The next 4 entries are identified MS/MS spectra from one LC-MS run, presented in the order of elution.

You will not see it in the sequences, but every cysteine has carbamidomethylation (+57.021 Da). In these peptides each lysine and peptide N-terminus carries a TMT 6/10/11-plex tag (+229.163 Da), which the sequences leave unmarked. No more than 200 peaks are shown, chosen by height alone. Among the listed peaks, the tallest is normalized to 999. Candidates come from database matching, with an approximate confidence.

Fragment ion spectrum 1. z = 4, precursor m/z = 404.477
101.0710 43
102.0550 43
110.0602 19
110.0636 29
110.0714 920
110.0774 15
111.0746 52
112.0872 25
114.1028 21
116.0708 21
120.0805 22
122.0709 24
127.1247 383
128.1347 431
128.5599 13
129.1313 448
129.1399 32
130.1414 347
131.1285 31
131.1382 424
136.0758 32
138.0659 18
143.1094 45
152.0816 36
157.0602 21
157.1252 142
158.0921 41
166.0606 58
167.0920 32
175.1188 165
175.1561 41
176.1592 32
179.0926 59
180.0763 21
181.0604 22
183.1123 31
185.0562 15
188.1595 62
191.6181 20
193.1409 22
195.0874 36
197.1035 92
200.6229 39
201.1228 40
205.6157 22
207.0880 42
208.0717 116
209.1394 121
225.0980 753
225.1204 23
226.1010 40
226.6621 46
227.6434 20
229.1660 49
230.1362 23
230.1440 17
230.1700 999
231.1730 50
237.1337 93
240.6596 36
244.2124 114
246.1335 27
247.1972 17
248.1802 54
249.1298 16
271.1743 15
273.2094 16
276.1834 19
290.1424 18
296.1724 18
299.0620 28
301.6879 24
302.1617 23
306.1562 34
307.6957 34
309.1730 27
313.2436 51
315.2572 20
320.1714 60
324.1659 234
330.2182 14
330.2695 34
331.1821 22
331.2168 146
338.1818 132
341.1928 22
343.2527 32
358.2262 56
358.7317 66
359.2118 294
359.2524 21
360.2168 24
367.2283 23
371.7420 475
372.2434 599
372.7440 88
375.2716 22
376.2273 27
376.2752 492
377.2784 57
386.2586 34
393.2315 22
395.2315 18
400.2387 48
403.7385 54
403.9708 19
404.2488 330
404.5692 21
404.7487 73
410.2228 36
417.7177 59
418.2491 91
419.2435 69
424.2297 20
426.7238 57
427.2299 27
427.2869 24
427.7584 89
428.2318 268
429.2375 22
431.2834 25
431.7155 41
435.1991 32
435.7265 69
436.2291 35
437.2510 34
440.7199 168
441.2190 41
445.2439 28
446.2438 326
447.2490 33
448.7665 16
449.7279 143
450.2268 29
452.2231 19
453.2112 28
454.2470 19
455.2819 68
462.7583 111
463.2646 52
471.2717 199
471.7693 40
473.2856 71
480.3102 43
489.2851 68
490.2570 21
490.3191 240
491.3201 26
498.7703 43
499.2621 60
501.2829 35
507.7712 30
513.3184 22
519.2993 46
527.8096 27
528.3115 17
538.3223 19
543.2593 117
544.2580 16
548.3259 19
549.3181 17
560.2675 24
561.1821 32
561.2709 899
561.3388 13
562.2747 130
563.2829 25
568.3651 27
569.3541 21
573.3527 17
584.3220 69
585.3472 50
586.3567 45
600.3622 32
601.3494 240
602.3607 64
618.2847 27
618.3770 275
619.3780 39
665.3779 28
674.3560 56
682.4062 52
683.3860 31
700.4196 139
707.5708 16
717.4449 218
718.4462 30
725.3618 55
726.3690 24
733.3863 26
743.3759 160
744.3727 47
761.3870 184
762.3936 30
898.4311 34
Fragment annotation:
376.2752 → y1 +K
490.3191 → y2 +N
618.3770 → y3 +Q
717.4449 → y4 +V
427.7584 → y5²⁺ +H
471.2717 → y6²⁺ +S
527.8096 → y7²⁺ +L
359.2118 → b1 +E
446.2438 → b2 +S
561.2709 → b3 +D
674.3560 → b4 +L
761.3870 → b5 +S
449.7279 → b6²⁺ +H
499.2621 → b7²⁺ +V
359.2524 → y1-NH3
600.3622 → y3-H2O
601.3494 → y3-NH3
700.4196 → y4-NH3
419.2435 → y5-NH3²⁺
462.7583 → y6-NH3²⁺
519.2993 → y7-NH3²⁺
428.2318 → b2-H2O
543.2593 → b3-H2O
743.3759 → b5-H2O
440.7199 → b6-H2O²⁺
490.2570 → b7-H2O²⁺
331.2168 → a1
418.2491 → a2
183.1123 → int LS-H2O
197.1035 → int SH-CO
201.1228 → int LS
207.0880 → int SH-H2O
209.1394 → int HV-CO
225.0980 → int SH
237.1337 → int HV
306.1562 → int SHV-H2O
320.1714 → int LSH-H2O
324.1659 → int SHV
338.1818 → int LSH
437.2510 → int LSHV
452.2231 → int SHVQ
453.2112 → int DLSH
101.0710 → imm. Q
102.0550 → imm. E
110.0714 → imm. H
230.1700 → intact tag
127.1247 → reporter
128.1347 → reporter
129.1313 → reporter
129.1399 → reporter
130.1414 → reporter
131.1382 → reporter
111.0746 → imm. H iso1
226.1010 → int SH iso1
231.1730 → intact tag iso1
360.2168 → b1 iso1
377.2784 → y1 iso1
429.2375 → b2-H2O iso1
441.2190 → b6-H2O²⁺ iso1
447.2490 → b2 iso1
450.2268 → b6²⁺ iso1
463.2646 → y6-NH3²⁺ iso1
471.7693 → y6²⁺ iso1
491.3201 → y2 iso1
528.3115 → y7²⁺ iso1
544.2580 → b3-H2O iso1
562.2747 → b3 iso1
563.2829 → b3 iso2
619.3780 → y3 iso1
718.4462 → y4 iso1
744.3727 → b5-H2O iso1
762.3936 → b5 iso1
Best hit: ESDLSHVQNK 0.99
Mods: only the fixed ones
Elemental formula: C63[13C]8H117N17[15N]2O23
Intensity explained: 67%
Protein match: Heteroous nuclear ribonucleoprotein R (HNRNPR, A0A8V0YGA1)
Precursor neutral mass: 1613.879 Da
Residues the ladder does not order: none

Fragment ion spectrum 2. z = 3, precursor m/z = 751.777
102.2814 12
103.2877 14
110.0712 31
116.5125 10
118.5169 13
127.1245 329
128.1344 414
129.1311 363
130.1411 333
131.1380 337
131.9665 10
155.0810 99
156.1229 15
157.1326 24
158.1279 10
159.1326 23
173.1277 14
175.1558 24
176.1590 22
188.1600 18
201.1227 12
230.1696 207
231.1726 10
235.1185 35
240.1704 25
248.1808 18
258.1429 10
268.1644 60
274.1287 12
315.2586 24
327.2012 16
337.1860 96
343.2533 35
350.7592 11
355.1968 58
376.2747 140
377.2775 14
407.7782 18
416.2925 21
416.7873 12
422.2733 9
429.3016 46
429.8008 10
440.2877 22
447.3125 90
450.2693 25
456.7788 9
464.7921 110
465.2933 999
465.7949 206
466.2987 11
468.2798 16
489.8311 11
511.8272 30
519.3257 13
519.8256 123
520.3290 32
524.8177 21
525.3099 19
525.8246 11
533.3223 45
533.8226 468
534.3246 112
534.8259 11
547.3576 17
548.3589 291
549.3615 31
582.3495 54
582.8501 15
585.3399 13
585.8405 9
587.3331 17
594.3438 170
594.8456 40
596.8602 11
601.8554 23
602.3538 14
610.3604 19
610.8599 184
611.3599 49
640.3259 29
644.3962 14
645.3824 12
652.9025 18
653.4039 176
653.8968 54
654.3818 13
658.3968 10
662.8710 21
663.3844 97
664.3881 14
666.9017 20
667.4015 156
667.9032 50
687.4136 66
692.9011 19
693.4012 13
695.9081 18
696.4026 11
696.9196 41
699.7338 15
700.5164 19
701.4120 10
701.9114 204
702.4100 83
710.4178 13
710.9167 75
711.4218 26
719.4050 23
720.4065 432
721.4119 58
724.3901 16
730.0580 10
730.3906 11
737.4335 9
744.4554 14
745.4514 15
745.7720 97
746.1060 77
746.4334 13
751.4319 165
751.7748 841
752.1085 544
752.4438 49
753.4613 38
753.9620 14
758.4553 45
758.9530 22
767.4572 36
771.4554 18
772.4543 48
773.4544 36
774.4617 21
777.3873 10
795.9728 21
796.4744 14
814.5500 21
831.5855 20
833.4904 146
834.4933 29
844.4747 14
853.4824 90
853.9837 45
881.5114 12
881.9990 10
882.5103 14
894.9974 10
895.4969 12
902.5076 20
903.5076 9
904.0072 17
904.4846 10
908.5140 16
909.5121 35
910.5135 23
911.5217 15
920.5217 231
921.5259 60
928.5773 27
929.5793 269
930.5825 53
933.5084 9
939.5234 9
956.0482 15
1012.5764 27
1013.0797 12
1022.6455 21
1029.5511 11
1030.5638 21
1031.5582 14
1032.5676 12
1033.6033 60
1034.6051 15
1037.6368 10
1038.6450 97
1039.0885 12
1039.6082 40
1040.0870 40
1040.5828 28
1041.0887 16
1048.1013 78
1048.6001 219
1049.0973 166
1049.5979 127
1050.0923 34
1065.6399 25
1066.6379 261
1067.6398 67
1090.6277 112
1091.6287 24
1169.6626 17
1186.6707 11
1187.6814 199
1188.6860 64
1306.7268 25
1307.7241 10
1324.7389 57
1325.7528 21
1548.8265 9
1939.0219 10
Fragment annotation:
376.2747 → y1 +K
447.3125 → y2 +A
548.3589 → y3 +T
663.3844 → y4 +D
720.4065 → y5 +G
833.4904 → y6 +I
920.5217 → y7 +S
1033.6033 → y8 +L
1090.6277 → y9 +G
1187.6814 → y10 +P
594.3438 → y10²⁺
1324.7389 → y11 +H
662.8710 → y11²⁺
343.2533 → b1 +I
700.5164 → b2 +K
350.7592 → b2²⁺
814.5500 → b3 +N
407.7782 → b3²⁺
929.5793 → b4 +D
465.2933 → b4²⁺
1066.6379 → b5 +H
533.8226 → b5²⁺
582.3495 → b6²⁺ +P
610.8599 → b7²⁺ +G
667.4015 → b8²⁺ +L
710.9167 → b9²⁺ +S
767.4572 → b10²⁺ +I
795.9728 → b11²⁺ +G
853.4824 → b12²⁺ +D
904.0072 → b13²⁺ +T
939.5234 → b14²⁺ +A
429.3016 → y2-H2O
902.5076 → y7-H2O
1169.6626 → y10-H2O
585.3399 → y10-H2O²⁺
1306.7268 → y11-H2O
456.7788 → b4-NH3²⁺
524.8177 → b5-H2O²⁺
525.3099 → b5-NH3²⁺
601.8554 → b7-H2O²⁺
658.3968 → b8-H2O²⁺
701.9114 → b9-H2O²⁺
758.4553 → b10-H2O²⁺
844.4747 → b12-H2O²⁺
894.9974 → b13-H2O²⁺
895.4969 → b13-NH3²⁺
315.2586 → a1
1038.6450 → a5
745.7720 → precursor-H2O³⁺
751.7748 → precursor³⁺
155.0810 → int PG
173.1277 → int LS-CO
201.1227 → int LS
235.1185 → int HP
258.1429 → int GLS
268.1644 → int PGL
355.1968 → int PGLS
468.2798 → int PGLSI
587.3331 → int KND
724.3901 → int KNDH
110.0712 → imm. H
230.1696 → intact tag
127.1245 → reporter
128.1344 → reporter
129.1311 → reporter
130.1411 → reporter
131.1380 → reporter
231.1726 → intact tag iso1
377.2775 → y1 iso1
465.7949 → b4²⁺ iso1
466.2987 → b4²⁺ iso2
534.3246 → b5²⁺ iso1
534.8259 → b5²⁺ iso2
549.3615 → y3 iso1
582.8501 → b6²⁺ iso1
585.8405 → y10-H2O²⁺ iso1
594.8456 → y10²⁺ iso1
602.3538 → b7-H2O²⁺ iso1
611.3599 → b7²⁺ iso1
664.3881 → y4 iso1
667.9032 → b8²⁺ iso1
702.4100 → b9-H2O²⁺ iso1
711.4218 → b9²⁺ iso1
721.4119 → y5 iso1
746.1060 → precursor-H2O³⁺ iso1
752.1085 → precursor³⁺ iso1
752.4438 → precursor³⁺ iso2
758.9530 → b10-H2O²⁺ iso1
796.4744 → b11²⁺ iso1
834.4933 → y6 iso1
853.9837 → b12²⁺ iso1
903.5076 → y7-H2O iso1
921.5259 → y7 iso1
930.5825 → b4 iso1
1034.6051 → y8 iso1
1067.6398 → b5 iso1
1091.6287 → y9 iso1
1188.6860 → y10 iso1
1307.7241 → y11-H2O iso1
1325.7528 → y11 iso1
Best hit: IKNDHPGLSIGDTAK 0.99
Mods: only the fixed ones
Elemental formula: C91[13C]12H172N23[15N]3O29
Intensity explained: 78%
Protein match: High mobility group protein B2 (HMGB2, P26584)
Precursor neutral mass: 2252.309 Da
Residues the ladder does not order: none

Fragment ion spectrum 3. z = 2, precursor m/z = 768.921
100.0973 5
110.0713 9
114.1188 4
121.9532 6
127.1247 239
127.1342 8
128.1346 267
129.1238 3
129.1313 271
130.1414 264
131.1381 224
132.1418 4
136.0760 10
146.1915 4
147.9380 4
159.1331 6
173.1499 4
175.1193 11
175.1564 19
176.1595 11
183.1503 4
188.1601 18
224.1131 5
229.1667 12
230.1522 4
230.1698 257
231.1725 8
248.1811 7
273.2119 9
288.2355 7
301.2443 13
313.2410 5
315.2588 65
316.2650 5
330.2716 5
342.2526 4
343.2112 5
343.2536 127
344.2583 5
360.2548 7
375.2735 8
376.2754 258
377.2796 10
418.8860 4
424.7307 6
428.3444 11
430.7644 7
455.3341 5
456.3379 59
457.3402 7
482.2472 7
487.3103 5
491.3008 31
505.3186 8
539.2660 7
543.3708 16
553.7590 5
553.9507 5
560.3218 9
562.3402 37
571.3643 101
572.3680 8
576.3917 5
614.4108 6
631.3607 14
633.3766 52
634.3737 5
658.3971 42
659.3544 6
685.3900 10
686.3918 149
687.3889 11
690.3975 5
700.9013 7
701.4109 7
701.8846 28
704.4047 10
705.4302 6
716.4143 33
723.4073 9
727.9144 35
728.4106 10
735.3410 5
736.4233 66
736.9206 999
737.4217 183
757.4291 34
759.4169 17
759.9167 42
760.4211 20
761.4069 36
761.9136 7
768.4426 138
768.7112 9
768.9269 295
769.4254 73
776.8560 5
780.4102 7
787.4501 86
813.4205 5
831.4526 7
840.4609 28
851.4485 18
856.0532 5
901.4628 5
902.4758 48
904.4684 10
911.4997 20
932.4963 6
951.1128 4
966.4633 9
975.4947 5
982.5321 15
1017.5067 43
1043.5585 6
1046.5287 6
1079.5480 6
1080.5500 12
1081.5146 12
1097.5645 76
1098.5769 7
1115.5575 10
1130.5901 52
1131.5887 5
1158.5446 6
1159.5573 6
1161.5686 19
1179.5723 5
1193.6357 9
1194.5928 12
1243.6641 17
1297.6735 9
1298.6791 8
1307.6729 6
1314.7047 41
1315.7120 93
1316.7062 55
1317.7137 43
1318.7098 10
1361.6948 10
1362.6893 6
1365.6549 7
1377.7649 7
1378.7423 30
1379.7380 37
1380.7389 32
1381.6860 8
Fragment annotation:
376.2754 → y1 +K
491.3008 → y2 +D
562.3402 → y3 +A
633.3766 → y4 +A
780.4102 → y5 +M[Oxidation]
851.4485 → y6 +A
1194.5928 → y9 +LDD
343.2536 → b1 +L
456.3379 → b2 +L
571.3643 → b3 +D
686.3918 → b4 +D
757.4291 → b5 +A
904.4684 → b6 +M[Oxidation]
975.4947 → b7 +A
1046.5287 → b8 +A
1161.5686 → b9 +D
716.4143 → y5-CH4SO
787.4501 → y6-CH4SO
902.4758 → y7-CH4SO
1017.5067 → y8-CH4SO
1130.5901 → y9-CH4SO
840.4609 → b6-CH4SO
911.4997 → b7-CH4SO
1097.5645 → b9-CH4SO
315.2588 → a1
428.3444 → a2
543.3708 → a3
658.3971 → a4
736.9206 → precursor-CH4SO²⁺
759.9167 → precursor-H2O²⁺
230.1698 → intact tag
127.1247 → reporter
127.1342 → reporter
128.1346 → reporter
129.1313 → reporter
130.1414 → reporter
131.1381 → reporter
132.1418 → reporter iso1
231.1725 → intact tag iso1
316.2650 → a1 iso1
344.2583 → b1 iso1
377.2796 → y1 iso1
457.3402 → b2 iso1
572.3680 → b3 iso1
687.3889 → b4 iso1
737.4217 → precursor-CH4SO²⁺ iso1
760.4211 → precursor-H2O²⁺ iso1
1098.5769 → b9-CH4SO iso1
1131.5887 → y9-CH4SO iso1
Best hit: LLDDAM[Oxidation]AADK 0.99
Mods: oxidation on M6
Elemental formula: C60[13C]8H115N13[15N]2O22S
Intensity explained: 72%
Protein match: Glyoxalase domain-containing protein 4 (GLOD4, A0A8V1AKQ0)
Precursor neutral mass: 1535.827 Da
Residues the ladder does not order: none

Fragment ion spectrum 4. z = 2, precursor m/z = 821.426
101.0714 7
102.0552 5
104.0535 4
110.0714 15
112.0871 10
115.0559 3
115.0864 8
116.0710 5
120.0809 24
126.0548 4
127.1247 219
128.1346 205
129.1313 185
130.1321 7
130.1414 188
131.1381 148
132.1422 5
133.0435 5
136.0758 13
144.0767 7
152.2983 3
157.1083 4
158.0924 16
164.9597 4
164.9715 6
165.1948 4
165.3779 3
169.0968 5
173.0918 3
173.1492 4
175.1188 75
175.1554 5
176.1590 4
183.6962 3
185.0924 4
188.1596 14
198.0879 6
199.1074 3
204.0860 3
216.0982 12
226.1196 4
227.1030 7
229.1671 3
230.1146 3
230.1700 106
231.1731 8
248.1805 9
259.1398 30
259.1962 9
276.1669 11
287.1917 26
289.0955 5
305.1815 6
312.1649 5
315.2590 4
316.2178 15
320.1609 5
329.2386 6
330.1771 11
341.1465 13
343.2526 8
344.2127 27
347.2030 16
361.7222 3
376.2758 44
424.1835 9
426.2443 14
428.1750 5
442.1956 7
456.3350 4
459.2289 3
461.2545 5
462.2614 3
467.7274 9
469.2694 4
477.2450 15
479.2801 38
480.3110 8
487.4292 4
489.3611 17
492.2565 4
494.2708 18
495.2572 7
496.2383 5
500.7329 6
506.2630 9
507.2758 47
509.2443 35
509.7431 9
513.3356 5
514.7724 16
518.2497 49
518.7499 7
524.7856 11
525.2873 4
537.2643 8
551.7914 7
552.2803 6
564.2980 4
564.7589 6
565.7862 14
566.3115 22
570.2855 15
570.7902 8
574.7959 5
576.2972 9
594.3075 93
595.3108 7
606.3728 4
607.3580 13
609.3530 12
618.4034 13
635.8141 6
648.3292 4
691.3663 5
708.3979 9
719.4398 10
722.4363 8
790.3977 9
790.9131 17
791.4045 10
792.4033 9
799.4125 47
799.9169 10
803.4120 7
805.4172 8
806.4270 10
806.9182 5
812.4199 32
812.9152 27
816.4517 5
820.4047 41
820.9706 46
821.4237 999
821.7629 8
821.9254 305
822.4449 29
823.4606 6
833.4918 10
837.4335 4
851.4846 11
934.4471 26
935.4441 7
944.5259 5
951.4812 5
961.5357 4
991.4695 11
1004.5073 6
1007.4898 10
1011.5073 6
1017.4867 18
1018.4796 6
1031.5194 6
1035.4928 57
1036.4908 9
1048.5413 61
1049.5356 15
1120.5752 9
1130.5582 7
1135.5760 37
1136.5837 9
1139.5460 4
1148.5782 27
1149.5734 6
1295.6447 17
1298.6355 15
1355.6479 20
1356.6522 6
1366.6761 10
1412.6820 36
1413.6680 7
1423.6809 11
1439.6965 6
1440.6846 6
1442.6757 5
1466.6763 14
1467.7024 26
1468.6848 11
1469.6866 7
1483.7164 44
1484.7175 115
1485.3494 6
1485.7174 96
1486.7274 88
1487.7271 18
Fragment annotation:
175.1188 → y1 +R
276.1669 → y2 +T
347.2030 → y3 +A
494.2708 → y4 +F
607.3580 → y5 +I
708.3979 → y6 +T
951.4812 → y8 +EN
1048.5413 → y9 +P
1135.5760 → y10 +S
1298.6355 → y11 +Y
1355.6479 → y12 +G
287.1917 → b1 +G
344.2127 → b2 +G
507.2758 → b3 +Y
594.3075 → b4 +S
691.3663 → b5 +P
934.4471 → b7 +EN
1035.4928 → b8 +T
1148.5782 → b9 +I
1295.6447 → b10 +F
1366.6761 → b11 +A
157.1083 → y1-H2O
158.0924 → y1-NH3
259.1398 → y2-NH3
330.1771 → y3-NH3
477.2450 → y4-NH3
805.4172 → y7-NH3
1031.5194 → y9-NH3
576.2972 → b4-H2O
1017.4867 → b8-H2O
1130.5582 → b9-H2O
259.1962 → a1
316.2178 → a2
479.2801 → a3
566.3115 → a4
1120.5752 → a9
812.4199 → precursor-H2O²⁺
821.4237 → precursor²⁺
173.0918 → int AT
185.0924 → int SP
198.0879 → int NT-H2O
199.1074 → int PE-CO
216.0982 → int NT
227.1030 → int PE
320.1609 → int FAT
341.1465 → int PEN
428.1750 → int SPEN
442.1956 → int PENT
102.0552 → imm. E
112.0871 → imm. R-NH3
120.0809 → imm. F
136.0758 → imm. Y
230.1700 → intact tag
127.1247 → reporter
128.1346 → reporter
129.1313 → reporter
130.1321 → reporter
130.1414 → reporter
131.1381 → reporter
132.1422 → reporter iso1
231.1731 → intact tag iso1
595.3108 → b4 iso1
812.9152 → precursor-H2O²⁺ iso1
821.9254 → precursor²⁺ iso1
935.4441 → b7 iso1
1036.4908 → b8 iso1
1049.5356 → y9 iso1
1136.5837 → y10 iso1
1149.5734 → b9 iso1
1356.6522 → y12 iso1
Best hit: GGYSPENTIFATR 0.99
Mods: only the fixed ones
Elemental formula: C70[13C]4H113N18[15N]O23
Intensity explained: 71%
Precursor neutral mass: 1640.837 Da
Residues the ladder does not order: E6-N7

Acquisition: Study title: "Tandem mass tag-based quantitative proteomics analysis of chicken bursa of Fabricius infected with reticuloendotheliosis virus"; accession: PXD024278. The sample comes from Gallus gallus. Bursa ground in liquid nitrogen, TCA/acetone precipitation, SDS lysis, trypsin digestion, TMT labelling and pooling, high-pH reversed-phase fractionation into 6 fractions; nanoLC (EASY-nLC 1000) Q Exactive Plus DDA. Experimental condition: strain: specific-pathogen-free chicken; material: bursa of Fabricius; fraction: 5. Digestion: trypsin. Fragment spectra were generated by HCD and measured on Q Exactive Plus.